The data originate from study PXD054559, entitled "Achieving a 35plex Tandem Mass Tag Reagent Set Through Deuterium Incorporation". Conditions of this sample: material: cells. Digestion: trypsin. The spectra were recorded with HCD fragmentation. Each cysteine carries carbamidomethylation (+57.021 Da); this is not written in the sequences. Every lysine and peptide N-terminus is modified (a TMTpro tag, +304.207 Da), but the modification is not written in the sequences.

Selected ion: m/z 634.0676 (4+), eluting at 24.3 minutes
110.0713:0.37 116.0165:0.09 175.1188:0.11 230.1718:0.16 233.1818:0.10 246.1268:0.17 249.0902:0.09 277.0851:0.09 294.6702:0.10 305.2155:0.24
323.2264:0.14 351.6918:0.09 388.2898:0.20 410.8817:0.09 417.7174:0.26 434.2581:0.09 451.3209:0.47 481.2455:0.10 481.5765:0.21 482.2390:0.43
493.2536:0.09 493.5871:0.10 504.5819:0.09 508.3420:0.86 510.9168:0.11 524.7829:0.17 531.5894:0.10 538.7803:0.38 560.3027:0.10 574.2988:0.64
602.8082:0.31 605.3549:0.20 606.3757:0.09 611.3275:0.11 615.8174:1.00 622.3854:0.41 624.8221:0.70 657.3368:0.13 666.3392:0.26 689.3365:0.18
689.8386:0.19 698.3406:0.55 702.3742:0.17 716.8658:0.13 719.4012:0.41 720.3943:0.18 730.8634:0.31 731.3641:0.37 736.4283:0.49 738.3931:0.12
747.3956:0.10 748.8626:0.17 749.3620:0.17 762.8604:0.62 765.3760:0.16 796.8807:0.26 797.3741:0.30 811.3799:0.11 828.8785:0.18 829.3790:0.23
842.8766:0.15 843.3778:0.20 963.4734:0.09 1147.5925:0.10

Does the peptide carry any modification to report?
Yes. The peptide carries the following: oxidation on M9.

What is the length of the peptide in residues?
Residues: 16.

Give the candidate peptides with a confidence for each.
EREDEIATM[Oxidation]ECINNGK
Assignment confidence: high

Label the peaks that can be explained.
249.0902: TM[Oxidation] internal; 277.0851: M[Oxidation]E internal; 305.2155: cleaved tag; 351.6918: b3-NH3++; 417.7174: b4++; 434.2581: b1+; 451.3209: y1+; 482.2390: b5++; 508.3420: y2+; 538.7803: b6++; 574.2988: b7++; 605.3549: y3-NH3+; 615.8174: b8-H2O++; 622.3854: y3+; 624.8221: b8++; 689.3365: b9-H2O++; 689.8386: b9-H2O++ iso1; 698.3406: b9++; 702.3742: b3-NH3+; 719.4012: b3+; 736.4283: y4+; 762.8604: b10++; 842.8766: b11++; 843.3778: b11++ iso1; 963.4734: b5+; 1147.5925: b7+

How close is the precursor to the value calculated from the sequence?
The error is -1.3 ppm relative to the theoretical m/z of 634.0684.

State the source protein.
4-trimethylaminobutyraldehyde dehydrogenase (ALDH9A1, P49189), residues 86 to 101.

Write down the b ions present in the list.
b1, b3, b4, b5, b6, b7, b8, b9, b10 and b11.

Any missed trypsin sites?
Cleavage was missed after R2, for a total of 1.